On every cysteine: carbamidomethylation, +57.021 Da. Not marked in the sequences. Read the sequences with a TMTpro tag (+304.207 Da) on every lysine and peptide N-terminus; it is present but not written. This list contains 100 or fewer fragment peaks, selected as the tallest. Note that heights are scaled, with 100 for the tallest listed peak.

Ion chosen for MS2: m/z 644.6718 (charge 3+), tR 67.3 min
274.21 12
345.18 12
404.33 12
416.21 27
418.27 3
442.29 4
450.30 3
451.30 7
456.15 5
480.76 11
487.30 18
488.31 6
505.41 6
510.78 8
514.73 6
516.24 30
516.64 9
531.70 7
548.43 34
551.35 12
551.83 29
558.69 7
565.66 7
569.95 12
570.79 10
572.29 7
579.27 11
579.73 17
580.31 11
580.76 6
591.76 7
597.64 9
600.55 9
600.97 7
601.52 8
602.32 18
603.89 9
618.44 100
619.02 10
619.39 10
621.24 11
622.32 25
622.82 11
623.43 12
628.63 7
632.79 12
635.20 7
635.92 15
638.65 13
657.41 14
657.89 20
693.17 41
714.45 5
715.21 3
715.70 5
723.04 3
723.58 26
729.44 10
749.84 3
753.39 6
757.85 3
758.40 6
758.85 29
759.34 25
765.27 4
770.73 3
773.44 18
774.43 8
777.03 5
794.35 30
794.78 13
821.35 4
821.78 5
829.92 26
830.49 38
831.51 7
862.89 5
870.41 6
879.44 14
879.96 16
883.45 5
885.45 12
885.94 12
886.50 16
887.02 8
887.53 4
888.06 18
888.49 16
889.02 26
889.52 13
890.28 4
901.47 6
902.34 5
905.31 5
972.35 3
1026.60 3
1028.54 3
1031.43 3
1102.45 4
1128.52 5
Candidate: EAPGGDEAATELAAAVR [90%]
Mods: only the fixed ones | Molecular formula: C75[13C]7H135N21[15N]2O30 | Monoisotopic mass: 1930.9921 Da | Error: +0.8 ppm | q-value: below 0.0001 | Protein's organism: Streptomyces formicae
Identified fragments: y2 = 274.21 | y3 = 345.18 | y4 = 416.21 | y9++ = 451.30 | b2 = 505.41 | b8++ = 516.24 | y11++ = 551.35 | b3 or b10++ = 602.32 | b12++ = 723.58 | y7 = 729.44 | b13++ = 758.85 | b14++ = 794.35 | b15++ = 829.92 | y8 = 830.49 | b16++ = 879.44 | y9 = 901.47 | b8 = 1031.43 | b9 = 1102.45

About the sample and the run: Sample: Streptomyces formicae. Proteins were cut into peptides with trypsin. Instrument: Orbitrap Eclipse (fragmentation by CID). Fragment m/z values are accurate only to about 0.5.